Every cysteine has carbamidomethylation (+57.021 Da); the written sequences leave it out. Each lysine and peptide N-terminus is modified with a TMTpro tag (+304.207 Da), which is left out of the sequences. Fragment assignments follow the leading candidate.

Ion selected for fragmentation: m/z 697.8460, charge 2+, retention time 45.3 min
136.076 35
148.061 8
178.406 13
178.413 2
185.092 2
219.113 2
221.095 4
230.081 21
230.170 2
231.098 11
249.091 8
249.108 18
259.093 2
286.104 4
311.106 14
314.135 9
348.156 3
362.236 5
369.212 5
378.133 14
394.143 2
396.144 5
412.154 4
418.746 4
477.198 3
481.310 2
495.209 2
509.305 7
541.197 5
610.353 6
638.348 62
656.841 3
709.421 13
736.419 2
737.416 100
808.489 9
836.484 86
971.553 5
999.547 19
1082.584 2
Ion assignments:
Y immonium 136.08
y1 148.06
M[Oxidation]T-28 internal 221.10
y2-18 231.10
M[Oxidation]T internal 249.09
y2 249.11
YM[Oxidation] internal 311.11
b1 362.24
y3-18 378.13
YM[Oxidation]T-18 internal 394.14
y3 396.14
YM[Oxidation]T internal 412.15
a2 481.31
y4-64 495.21
b2 509.31
y4-18 541.20
a3 610.35
b3 638.35
a4 709.42
b4 737.42
a5 808.49
b5 836.48
a6 971.55
b6 999.55
b7-64 1082.58
Candidate sequences:
- GFEVVYM[Oxidation]TE (99%)
Elemental formula: C57[13C]7H96N10[15N]2O20S
Matched intensity: 85%
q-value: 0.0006
Measured neutral mass: 1393.677 Da
Cleavage: one end was not made by the enzyme

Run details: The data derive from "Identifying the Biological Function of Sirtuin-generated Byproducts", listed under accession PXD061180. The sample was sourced from Homo sapiens. Recorded for this sample: strain: HCT116; material: cell lysate; extract: soluble fraction after 48-58 °C heat gradient; multiplexed treatments: water control, O-acetyl-ADP-ribose, ADP-ribose, nicotinamide, NAD, AMP (1 mM each). Digested with trypsin. Tandem mass spectra were obtained on Orbitrap Fusion Lumos by means of HCD fragmentation.